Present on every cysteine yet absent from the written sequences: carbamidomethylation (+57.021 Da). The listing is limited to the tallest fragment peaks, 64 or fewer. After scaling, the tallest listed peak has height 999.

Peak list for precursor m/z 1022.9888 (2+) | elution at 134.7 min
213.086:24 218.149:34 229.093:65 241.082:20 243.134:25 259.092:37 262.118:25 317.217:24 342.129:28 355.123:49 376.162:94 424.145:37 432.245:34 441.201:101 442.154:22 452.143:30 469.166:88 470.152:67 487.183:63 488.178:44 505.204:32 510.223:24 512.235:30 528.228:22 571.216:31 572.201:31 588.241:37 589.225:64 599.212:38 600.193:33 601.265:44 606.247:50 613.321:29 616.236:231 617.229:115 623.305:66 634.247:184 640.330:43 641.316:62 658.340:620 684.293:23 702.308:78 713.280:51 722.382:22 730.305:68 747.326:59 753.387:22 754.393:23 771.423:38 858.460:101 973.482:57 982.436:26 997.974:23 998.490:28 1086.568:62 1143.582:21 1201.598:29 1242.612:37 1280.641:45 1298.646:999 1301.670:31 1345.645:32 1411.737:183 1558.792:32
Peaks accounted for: 218.15 = y2+ | 317.22 = y3+ | 432.25 = y4+ | 658.34 = y6+ | 771.42 = y7+ | 858.46 = y8+ | 973.48 = y9+ | 1086.57 = y10+ | 1201.60 = y11+ | 1298.65 = y12+ | 1411.74 = y13+ | 1558.79 = y14+ | 259.09 = b2+ | 487.18 = b4+ | 634.25 = b5+ | 747.33 = b6+ | 640.33 = y6-H2O+ | 641.32 = y6-NH3+ | 754.39 = y7-NH3+ | 1280.64 = y12-H2O+ | 241.08 = b2-H2O+ | 355.12 = b3-H2O+ | 469.17 = b4-H2O+ | 470.15 = b4-NH3+ | 616.24 = b5-H2O+ | 730.31 = b6-NH3+ | 606.25 = a5+ | 213.09 = int. PD | 229.09 = int. NN | 262.12 = int. NF | 342.13 = int. PED | 376.16 = int. NNF | 441.20 = int. PDLD | 505.20 = int. ENNF | 512.24 = int. PEDVA | 528.23 = int. PDLDS
Candidate sequences:
#1 EENNFLPDLDSIPEDVAK (confidence 99%)
Formula: C89H137N21O34 | Monoisotopic mass: 2043.9637 Da | Precursor error: -0.3 ppm | Matched intensity: 78% | Backbone bonds with an ion: 13 of 17 | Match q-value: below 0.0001 | Neutral mass: 2043.963 Da | Stretches of unproven order: P13-E14, A17-K18

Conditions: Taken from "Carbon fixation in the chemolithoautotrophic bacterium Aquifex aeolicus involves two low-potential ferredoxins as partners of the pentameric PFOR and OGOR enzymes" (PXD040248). Sample: Aquifex aeolicus. Sample conditions: strain: VF5; material: cells; medium: SME mineral medium with thiosulfate under H2/CO2; time: late exponential phase; extract: total protein extract (5% SDS), S-Trap digestion. The digesting enzyme was trypsin. Instrument: Q Exactive (fragmentation by HCD).